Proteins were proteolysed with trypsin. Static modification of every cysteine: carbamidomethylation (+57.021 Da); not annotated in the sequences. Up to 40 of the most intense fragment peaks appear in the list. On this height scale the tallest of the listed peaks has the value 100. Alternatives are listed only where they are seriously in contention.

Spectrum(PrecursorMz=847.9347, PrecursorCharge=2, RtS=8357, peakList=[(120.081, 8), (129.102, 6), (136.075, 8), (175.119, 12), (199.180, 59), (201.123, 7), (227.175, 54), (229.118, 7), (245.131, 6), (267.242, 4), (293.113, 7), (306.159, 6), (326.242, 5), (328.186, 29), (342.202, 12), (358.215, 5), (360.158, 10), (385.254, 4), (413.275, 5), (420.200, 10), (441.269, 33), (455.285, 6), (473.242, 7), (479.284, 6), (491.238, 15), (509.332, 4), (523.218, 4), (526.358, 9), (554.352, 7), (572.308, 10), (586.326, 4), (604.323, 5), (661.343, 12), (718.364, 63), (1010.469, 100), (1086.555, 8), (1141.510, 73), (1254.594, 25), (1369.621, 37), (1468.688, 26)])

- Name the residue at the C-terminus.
  Arginine, written R.

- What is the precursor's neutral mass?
  First m/z − 1.00728, then × 2: 1693.855 Da.

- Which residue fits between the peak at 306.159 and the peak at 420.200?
  Observed difference: 114.041. Matching residue: asparagine (N). Residue mass: 114.043.

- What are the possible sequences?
  LIVDLMYEGGIANMR 99%

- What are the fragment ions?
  {"imm. Y": 136.075, "y1": 175.119, "a2": 199.180, "int(DL-28)": 201.123, "b2": 227.175, "int(DL)": 229.118, "int(LM)": 245.131, "int(YE)": 293.113, "y2": 306.159, "b3": 326.242, "int(IVD)": 328.186, "int(DLM)": 360.158, "a4": 413.275, "y3": 420.200, "b4": 441.269, "y4": 491.238, "int(DLMY)": 523.218, "a5": 526.358, "b5": 554.352, "y5": 604.323, "y6": 661.343, "y7": 718.364, "y9": 1010.469, "y10": 1141.510, "y11": 1254.594, "y12": 1369.621, "y13": 1468.688}

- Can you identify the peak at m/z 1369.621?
  You are looking at y12 at m/z 1369.621, which corresponds to the last 12 residues (DLMYEGGIANMR), charge 1+.

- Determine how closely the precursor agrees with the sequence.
  Taking 847.9339 as the calculated m/z, the error equals +1.0 ppm.